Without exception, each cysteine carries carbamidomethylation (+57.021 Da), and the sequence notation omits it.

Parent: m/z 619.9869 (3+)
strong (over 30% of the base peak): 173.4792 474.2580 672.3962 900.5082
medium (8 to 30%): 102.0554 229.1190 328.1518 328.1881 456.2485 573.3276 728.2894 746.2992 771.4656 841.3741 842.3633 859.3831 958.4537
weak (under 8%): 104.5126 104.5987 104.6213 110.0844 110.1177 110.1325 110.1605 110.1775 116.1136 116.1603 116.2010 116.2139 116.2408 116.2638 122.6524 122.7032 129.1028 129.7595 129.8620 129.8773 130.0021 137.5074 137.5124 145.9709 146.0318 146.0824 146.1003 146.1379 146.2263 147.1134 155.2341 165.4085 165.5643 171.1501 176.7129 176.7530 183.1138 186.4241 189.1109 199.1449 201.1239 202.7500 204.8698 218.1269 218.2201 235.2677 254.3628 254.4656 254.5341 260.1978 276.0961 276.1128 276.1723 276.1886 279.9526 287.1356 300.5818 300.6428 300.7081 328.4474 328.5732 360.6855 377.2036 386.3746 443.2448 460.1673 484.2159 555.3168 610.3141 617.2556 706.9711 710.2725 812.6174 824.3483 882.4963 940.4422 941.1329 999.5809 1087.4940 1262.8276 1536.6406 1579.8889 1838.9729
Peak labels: 147.1134: y1 +K; 377.2036: y3 +TE; 474.2580: y4 +P; 573.3276: y5 +V; 672.3962: y6 +V; 771.4656: y7 +V; 900.5082: y8 +E; 999.5809: y9 +V; 287.1356: b3 +TGQ; 617.2556: b6 +SQD; 746.2992: b7 +E; 859.3831: b8 +I; 958.4537: b9 +V; 1087.4940: b10 +E; 129.1028: y1-18; 456.2485: y4-18; 229.1190: y4-17^2+; 555.3168: y5-18; 328.1881: y6-17^2+; 882.4963: y8-18; 484.2159: b5-18; 728.2894: b7-18; 841.3741: b8-18; 842.3633: b8-17; 940.4422: b9-18; 171.1501: internal VV-28; 199.1449: internal VV; 328.1518: internal PTE; 460.1673: internal SQDE; 102.0554: imm E
Rank 1: TGQSQDEIVEVVVPTEK
Assignment confidence: 99%
Runners-up: -
Modified residues: none
Formula: C79H132N20O31
Theoretical neutral mass: 1856.9367 Da
Explained intensity: 60%
Observed mass: 1856.939 Da

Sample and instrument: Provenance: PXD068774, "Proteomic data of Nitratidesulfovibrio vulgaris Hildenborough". The sample comes from Nitratidesulfovibrio vulgaris str. Hildenborough. The sample: strain: Hildenborough DSM 644; material: whole cell pellet; treatment: no sulfamethoxazole; dose: 0 µM; medium: hydrogen, acetate, sulfate; time: day 31, late stationary phase; extract: tryptic digest of crude extract. Protease for the digest: trypsin. Measured on Orbitrap Fusion (HCD).